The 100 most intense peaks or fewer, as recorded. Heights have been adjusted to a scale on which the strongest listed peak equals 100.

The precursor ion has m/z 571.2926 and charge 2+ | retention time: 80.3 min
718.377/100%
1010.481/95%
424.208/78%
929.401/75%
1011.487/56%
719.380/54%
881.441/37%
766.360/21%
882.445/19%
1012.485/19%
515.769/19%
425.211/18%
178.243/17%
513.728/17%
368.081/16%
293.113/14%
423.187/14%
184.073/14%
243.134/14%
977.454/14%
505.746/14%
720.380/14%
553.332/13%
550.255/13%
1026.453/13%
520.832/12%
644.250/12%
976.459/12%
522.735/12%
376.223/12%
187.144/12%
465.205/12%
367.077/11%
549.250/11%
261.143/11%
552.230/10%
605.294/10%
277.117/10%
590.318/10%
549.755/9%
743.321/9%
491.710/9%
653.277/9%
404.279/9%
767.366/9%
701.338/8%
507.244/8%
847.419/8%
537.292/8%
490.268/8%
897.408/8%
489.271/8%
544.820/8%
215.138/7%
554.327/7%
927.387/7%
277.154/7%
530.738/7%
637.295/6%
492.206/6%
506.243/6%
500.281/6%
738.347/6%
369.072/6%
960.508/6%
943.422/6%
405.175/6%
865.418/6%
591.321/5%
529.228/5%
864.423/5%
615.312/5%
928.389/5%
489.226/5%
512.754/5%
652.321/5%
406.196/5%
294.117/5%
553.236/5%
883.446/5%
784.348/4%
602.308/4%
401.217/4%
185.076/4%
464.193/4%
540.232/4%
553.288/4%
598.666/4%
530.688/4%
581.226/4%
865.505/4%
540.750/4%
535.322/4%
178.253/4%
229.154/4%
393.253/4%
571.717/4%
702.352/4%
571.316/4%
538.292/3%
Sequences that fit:
#1 YLVNDIYEL (prob. 99%)
Modified residues: none; Theoretical neutral mass: 1140.5703 Da; Matched intensity: 51%; Bond coverage: 7 of 8; Protein's organism: Homo sapiens
Peaks accounted for:
- 243.134: y2-18
- 261.143: y2
- 277.154: b2
- 293.113: int YE
- 294.117: int YE isotope
- 376.223: b3
- 406.196: y3-18
- 424.208: y3
- 425.211: y3 isotope
- 490.268: b4
- 537.292: y4
- 538.292: y4 isotope
- 605.294: b5
- 652.321: y5
- 718.377: b6
- 719.380: b6 isotope
- 720.380: b6 2nd isotope
- 766.360: y6
- 767.366: y6 isotope
- 847.419: y7-18
- 864.423: b7-17
- 865.418: y7
- 881.441: b7
- 882.445: b7 isotope
- 883.446: b7 2nd isotope
- 960.508: y8-18
- 1010.481: b8
- 1011.487: b8 isotope
- 1012.485: b8 2nd isotope
Probable second peptide in the scan: FLDLTEQEF (2+, m/z 571.27): y3 423.187, b4 489.271, y4 552.230, b5 590.318, y5 653.277, b8 976.459

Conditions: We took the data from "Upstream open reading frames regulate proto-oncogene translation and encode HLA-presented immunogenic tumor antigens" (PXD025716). Material from Homo sapiens was analysed. Recorded for this sample: material: CD34-enriched hematopoietic progenitor cells from mobilized blood; clinical group: benign (no hematological malignancy); extract: HLA class I peptides (W6/32 immunoaffinity); method: nano-LC-MS/MS, Orbitrap Fusion Lumos, CID, positive. No enzymatic digestion preceded the measurement of these peptides. Ion dissociation was performed by CID.